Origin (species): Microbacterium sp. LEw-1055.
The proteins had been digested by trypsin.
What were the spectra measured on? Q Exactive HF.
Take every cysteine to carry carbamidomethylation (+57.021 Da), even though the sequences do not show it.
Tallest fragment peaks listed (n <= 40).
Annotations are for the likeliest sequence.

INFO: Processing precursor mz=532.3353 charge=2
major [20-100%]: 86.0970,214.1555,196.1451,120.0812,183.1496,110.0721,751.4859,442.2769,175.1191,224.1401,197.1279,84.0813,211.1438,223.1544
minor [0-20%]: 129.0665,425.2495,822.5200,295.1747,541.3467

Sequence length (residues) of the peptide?
It contains 10 residues.

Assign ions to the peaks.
[(175.1191, "y1 +R"), (442.2769, "y4 +PAV"), (541.3467, "y5 +V"), (751.4859, "y7 +PI"), (822.5200, "y8 +A"), (425.2495, "y4-NH3"), (224.1401, "b2-H2O"), (295.1747, "b3-H2O"), (214.1555, "a2"), (183.1496, "int PI-CO"), (197.1279, "int VP"), (211.1438, "int PI"), (86.0970, "immonium L/I")]

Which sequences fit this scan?
QIAPIVPAVR [confident]

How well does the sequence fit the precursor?
From the calculated m/z, 532.3348, an error of +1.0 ppm follows.

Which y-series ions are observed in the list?
y1, y4, y5, y7 and y8.